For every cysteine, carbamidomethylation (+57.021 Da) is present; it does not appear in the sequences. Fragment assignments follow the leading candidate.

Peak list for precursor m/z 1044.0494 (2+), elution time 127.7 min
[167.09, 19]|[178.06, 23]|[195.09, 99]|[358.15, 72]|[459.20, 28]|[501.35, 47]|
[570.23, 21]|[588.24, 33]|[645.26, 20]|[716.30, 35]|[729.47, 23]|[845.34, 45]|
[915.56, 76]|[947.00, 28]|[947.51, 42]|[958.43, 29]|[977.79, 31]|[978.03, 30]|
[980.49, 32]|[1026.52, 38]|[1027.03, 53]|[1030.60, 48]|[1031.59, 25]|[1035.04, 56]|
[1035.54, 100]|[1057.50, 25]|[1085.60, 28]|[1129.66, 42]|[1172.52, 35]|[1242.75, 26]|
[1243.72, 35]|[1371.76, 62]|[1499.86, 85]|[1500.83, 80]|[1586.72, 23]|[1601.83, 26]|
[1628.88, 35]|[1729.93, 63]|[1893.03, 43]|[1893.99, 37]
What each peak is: p-NH3++ (1035.54); b2+ (195.09); y14+ (1499.86); y8+ (915.56); b3+ (358.15); y16+ (1729.93); p-H2O++ (1035.04); y4+ (501.35); b8+ (845.34); y17++ iso1 (947.51); y10+ (1129.66); y15+ (1628.88); b11+ (1172.52); b7+ (716.30); b5+ (588.24); b9+ (958.43); y17++ (947.00); b4+ (459.20); y11+ (1242.75); b10+ (1057.50); b15+ (1586.72); y6+ (729.47); b5-H2O+ (570.23); b6+ (645.26); a2+ (167.09)
Peptide matches:
1. GHYTEGAELVDSVLDVVRK - 90%
Formula: C91H147N25O31; Theoretical neutral mass: 2086.0695 Da; Share of listed intensity explained: 65%; Measured neutral mass: 2086.084 Da; Residues the ladder does not order: G1-H2, S12-V13, L14-D15, V16-K19

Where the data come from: The digestion used trypsin. Instrument: Q Exactive HF (fragmentation by HCD).